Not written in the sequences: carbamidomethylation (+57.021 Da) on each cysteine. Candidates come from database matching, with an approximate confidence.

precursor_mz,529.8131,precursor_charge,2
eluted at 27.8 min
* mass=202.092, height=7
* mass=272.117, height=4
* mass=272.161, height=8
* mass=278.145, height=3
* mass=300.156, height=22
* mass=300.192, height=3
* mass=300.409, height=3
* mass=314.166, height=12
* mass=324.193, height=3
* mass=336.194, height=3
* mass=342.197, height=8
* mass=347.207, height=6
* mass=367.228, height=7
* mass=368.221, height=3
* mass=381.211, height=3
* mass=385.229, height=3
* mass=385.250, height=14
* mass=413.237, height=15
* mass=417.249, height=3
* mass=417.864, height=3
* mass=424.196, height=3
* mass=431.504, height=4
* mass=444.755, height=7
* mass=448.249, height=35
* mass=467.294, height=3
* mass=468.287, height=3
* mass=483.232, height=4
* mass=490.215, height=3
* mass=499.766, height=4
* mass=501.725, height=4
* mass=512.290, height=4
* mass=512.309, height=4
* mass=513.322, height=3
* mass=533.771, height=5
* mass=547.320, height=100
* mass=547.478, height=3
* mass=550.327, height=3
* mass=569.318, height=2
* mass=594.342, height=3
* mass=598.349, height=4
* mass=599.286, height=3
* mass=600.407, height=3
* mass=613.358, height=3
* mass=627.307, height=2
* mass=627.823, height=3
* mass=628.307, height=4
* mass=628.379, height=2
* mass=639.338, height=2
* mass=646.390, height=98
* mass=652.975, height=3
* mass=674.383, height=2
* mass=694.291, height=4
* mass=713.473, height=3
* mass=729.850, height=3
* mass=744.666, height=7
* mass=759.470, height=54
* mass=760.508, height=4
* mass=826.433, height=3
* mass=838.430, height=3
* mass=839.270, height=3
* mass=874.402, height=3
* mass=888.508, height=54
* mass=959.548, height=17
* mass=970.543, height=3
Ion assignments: y(3) +ATR 347.207, y(4) +T 448.249, y(5) +V 547.320, y(6) +V 646.390, y(7) +L 759.470, y(8) +E 888.508, y(8) 2+ 444.755, y(9) +A 959.548, b(3) +VAE 300.156, b(4) +L 413.237, b(5) +V 512.309, y(6)-H2O 628.379, a(3) 272.161, internal VVT 300.192
Peptide call: VAELVVTATR
Match probability: 99%
Molecular formula: C46H83N13O15 | Share of listed intensity explained: 69% | Source protein: Vitamin B12 receptor (CCNA_01826, A0A0H3C7I0) | Organism: Caulobacter vibrioides | Observed mass: 1057.612 Da | Specificity: one end was not made by the enzyme | Stretches of unproven order: A8-R10

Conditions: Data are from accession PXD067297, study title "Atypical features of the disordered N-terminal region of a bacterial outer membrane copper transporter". This sample is of Caulobacter vibrioides NA1000 origin. Conditions of this sample: strain: NA1000; medium: PYE. Cleaved with trypsin. The spectra were recorded on timsTOF Pro.